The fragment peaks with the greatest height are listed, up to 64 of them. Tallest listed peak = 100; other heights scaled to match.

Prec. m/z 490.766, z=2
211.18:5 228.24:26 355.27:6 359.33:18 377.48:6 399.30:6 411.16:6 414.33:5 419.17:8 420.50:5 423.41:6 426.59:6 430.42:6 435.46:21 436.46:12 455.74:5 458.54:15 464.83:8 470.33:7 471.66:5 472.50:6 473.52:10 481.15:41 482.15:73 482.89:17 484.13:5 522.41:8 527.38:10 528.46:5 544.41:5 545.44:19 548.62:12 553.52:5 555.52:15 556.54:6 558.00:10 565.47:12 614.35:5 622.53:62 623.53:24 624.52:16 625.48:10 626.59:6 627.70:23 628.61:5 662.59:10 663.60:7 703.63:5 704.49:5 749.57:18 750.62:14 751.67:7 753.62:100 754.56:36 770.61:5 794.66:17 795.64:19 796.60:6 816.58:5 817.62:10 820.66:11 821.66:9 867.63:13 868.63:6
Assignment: LNMGAAYLK
How sure: 99%
Could also be: -
Mods: none; Elemental formula: C44H73N11O12S; Share of listed intensity explained: 47%; Backbone bonds with an ion: 5 of 8; From protein: Cupin type-1 domain-containing protein (SELMODRAFT_159799, D8SZZ4); Location: 267-275; Organism: Selaginella moellendorffii; Measured neutral mass: 979.517 Da; Residues whose order the peaks leave open: Y7-K9
Peak assignments: b2-NH3+ 211.18 | b2+ 228.24 | b3+ 359.33 | y7++ 377.48 | b4-NH3+ 399.30 | y3+ 423.41 | b5-NH3+ 470.33 | precursor-H2O++ 482.15 | y5+ 565.47 | y6+ 622.53 | y6+ isotope 623.53 | b7-NH3+ 704.49 | y7+ 753.62 | y7+ isotope 754.56 | b8-H2O+ 816.58 | b8-NH3+ 817.62 | y8+ 867.63 | y8+ isotope 868.63

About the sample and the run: This sample is of Selaginella moellendorffii origin. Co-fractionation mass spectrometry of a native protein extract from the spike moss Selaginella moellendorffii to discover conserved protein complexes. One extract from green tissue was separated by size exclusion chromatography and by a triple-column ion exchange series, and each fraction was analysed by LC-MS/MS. Sample details: run type: fraction series; material: green tissue; extract: native protein extract, size exclusion chromatography; fraction: SEC fraction 23. Protease: trypsin. MS/MS acquired on Orbitrap Fusion Lumos. MS2 resolution: low (0.5 m/z tolerance).